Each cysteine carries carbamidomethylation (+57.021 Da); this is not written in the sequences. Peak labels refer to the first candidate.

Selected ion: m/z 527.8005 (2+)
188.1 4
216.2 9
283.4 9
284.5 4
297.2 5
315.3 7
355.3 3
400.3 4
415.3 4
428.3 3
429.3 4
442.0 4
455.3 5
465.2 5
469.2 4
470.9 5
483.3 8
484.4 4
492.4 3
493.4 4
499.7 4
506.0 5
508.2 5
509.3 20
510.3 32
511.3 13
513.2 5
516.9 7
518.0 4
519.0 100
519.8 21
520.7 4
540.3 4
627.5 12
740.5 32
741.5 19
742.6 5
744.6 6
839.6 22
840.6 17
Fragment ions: {"y5": 627.5, "y6": 740.5, "y7": 839.6, "y8^2+": 470.9, "b2": 216.2, "b3": 315.3, "b4": 428.3, "b3-H2O": 297.2, "a2": 188.1, "a4": 400.3, "prec-H2O^2+": 519.0, "y6 iso1": 741.5}
Sequence: NTVLSFFVK
ID confidence: secure, 99%
Theoretical neutral mass: 1053.5859 Da
Precursor mass error: +0.5 ppm
Backbone bonds with an ion: 4 of 8
Species: Mus musculus

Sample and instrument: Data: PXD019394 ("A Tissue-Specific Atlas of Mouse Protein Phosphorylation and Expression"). The sample under study is from Mus musculus. Conditions of this sample: run type: fraction series; material: brain; extract: whole proteome, in-gel tryptic digest; fraction: 1. The proteins were cleaved with trypsin. The spectra come from LTQ Orbitrap, and fragmentation was by CID. MS2 resolution: low (0.5 m/z tolerance).